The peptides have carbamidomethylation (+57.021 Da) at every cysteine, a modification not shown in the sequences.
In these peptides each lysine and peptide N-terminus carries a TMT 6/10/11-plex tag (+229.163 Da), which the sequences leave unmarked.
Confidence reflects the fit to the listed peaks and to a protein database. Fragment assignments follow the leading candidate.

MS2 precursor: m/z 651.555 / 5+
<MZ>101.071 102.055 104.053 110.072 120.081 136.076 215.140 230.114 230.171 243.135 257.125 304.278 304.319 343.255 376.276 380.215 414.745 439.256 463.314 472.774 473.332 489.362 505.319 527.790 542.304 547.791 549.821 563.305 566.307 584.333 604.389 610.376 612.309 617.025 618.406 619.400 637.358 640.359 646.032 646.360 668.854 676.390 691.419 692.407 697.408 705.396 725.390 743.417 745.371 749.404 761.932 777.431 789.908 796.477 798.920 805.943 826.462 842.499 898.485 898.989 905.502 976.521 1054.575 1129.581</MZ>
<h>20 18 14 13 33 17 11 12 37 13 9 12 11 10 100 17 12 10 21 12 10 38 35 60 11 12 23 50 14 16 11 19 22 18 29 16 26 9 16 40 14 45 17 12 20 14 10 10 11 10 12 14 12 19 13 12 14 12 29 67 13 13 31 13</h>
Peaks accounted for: 101.071 = Q immonium, 102.055 = E immonium, 110.072 = H immonium, 120.081 = F immonium, 230.171 = tag ion, 376.276 = y1, 414.745 = y5 2+, 489.362 = y2, 527.790 = y7 2+, 563.305 = b3, 584.333 = y8 2+, 604.389 = y3, 676.390 = b4, 691.419 = y4, 705.396 = y10 2+, 761.932 = y11 2+, 777.431 = b5, 826.462 = y12 2+, 905.502 = b6, 976.521 = b7, 1054.575 = y7
ID: DAFITQAQEQQIELLEIPEHSDIK, high, 99%
Modified residues: only the fixed ones
Theoretical neutral mass: 3252.7284 Da
Share of listed intensity explained: 44%
Cleavages seen: 15 of 23
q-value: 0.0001
Taxon: Rattus norvegicus
Neutral mass: 3252.739 Da
Order not shown by the fragments: D1-F3, Q8-I12, L15-E16, P18-E19

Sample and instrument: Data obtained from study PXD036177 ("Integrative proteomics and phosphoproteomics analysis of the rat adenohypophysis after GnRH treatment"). Organism(s): Rattus norvegicus. The study asks how gonadotropin-releasing hormone (GnRH) stimulation changes protein abundance and protein phosphorylation in the rat adenohypophysis, in relation to FSH synthesis and secretion. Male rats received a GnRH analog (gonadorelin) or served as negative controls, three pooled replicates per group. Samples were TMT-labelled, combined, fractionated by high-pH HPLC and analysed for the proteome and an IMAC-enriched phosphoproteome. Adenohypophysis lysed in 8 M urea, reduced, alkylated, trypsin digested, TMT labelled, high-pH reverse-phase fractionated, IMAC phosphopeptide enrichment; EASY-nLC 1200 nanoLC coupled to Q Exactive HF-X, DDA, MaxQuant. The peptides come from proteins digested with trypsin. Spectra were acquired by HCD fragmentation.